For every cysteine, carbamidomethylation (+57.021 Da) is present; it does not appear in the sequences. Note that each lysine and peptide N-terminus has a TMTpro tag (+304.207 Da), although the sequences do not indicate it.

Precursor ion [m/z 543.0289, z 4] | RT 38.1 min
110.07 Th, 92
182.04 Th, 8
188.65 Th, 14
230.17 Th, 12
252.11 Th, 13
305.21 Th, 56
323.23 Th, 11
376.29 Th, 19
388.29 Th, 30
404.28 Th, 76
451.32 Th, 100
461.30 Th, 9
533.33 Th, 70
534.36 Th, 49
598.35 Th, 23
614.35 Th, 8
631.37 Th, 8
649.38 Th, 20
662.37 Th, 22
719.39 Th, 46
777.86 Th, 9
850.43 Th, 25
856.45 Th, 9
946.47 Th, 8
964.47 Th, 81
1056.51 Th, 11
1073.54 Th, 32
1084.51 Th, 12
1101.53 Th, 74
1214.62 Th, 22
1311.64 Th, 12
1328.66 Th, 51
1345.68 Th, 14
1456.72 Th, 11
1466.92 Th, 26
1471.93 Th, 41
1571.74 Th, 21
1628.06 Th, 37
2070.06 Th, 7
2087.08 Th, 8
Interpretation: VEEGMNHINQDM[Oxidation]K
Confidence: almost certain
PTMs: oxidation on M12
Chemical formula: C78[13C]14H151N21[15N]4O30S2
Calculated monoisotopic mass: 2168.0851 Da
Intensity explained: 79%
Bond coverage: 12 of 12
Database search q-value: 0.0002
Observed mass: 2168.086 Da
Order taken from the database: none
Peaks accounted for: [(110.07, "imm H"), (252.11, "NH internal"), (305.21, "tag ion"), (376.29, "a1"), (404.28, "b1"), (451.32, "y1"), (533.33, "b2"), (534.36, "y2-CH4SO"), (598.35, "y2"), (649.38, "y3-CH4SO"), (662.37, "b3"), (719.39, "b4"), (777.86, "b11-NH3 2+"), (850.43, "b5"), (946.47, "b6-H2O"), (964.47, "b6"), (1073.54, "a7"), (1084.51, "b7-NH3"), (1101.53, "b7"), (1214.62, "b8"), (1311.64, "b9-NH3"), (1328.66, "b9"), (1456.72, "b10"), (1571.74, "b11")]

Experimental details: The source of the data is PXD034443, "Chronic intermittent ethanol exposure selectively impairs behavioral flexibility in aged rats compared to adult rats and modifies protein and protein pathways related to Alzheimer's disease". In terms of species, the sample is from Rattus norvegicus. The sample: material: hippocampus; time: young adult (8 weeks old at start); tmt mix: ethanol gavage and water gavage rats; fraction: 16. Proteins were digested with trypsin. The mass spectrometer used for acquisition was Q Exactive HF.